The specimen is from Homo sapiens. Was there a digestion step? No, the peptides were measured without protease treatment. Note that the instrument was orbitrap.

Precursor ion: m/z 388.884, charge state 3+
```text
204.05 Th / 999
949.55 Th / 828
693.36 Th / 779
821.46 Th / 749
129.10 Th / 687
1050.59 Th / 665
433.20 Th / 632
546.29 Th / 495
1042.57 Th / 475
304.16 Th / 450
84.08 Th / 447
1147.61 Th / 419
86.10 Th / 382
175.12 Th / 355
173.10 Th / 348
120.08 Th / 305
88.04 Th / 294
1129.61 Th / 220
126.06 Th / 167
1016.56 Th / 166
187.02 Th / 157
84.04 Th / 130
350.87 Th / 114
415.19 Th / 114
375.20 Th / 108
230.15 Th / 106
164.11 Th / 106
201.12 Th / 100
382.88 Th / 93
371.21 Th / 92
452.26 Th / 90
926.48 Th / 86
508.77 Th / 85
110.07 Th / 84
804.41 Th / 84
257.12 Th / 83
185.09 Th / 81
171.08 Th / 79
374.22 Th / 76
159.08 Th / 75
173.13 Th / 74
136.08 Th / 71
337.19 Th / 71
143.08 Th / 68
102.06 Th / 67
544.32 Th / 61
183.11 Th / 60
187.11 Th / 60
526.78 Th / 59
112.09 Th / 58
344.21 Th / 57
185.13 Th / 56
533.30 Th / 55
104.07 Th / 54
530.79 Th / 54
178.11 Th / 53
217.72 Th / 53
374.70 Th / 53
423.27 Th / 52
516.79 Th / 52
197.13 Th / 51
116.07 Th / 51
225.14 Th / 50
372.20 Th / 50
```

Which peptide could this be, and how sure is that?
NTKKFLEER
Confidence in the match: 0.99

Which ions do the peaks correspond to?
y1 +R = 175.12, y2 +E = 304.16, y3 +E = 433.20, y4 +L = 546.29, y5 +F = 693.36, y6 +K = 821.46, y7 +K = 949.55, y8 +T = 1050.59, y8^3 = 350.87, y3-H2O = 415.19, y8-H2O^2 = 516.79, p-H2O^3 = 382.88, int. TK = 230.15, imm E-H2O = 84.04, imm K-NH3 = 84.08, imm L/I = 86.10, imm E = 102.06, imm R-NH3 = 112.09, imm F = 120.08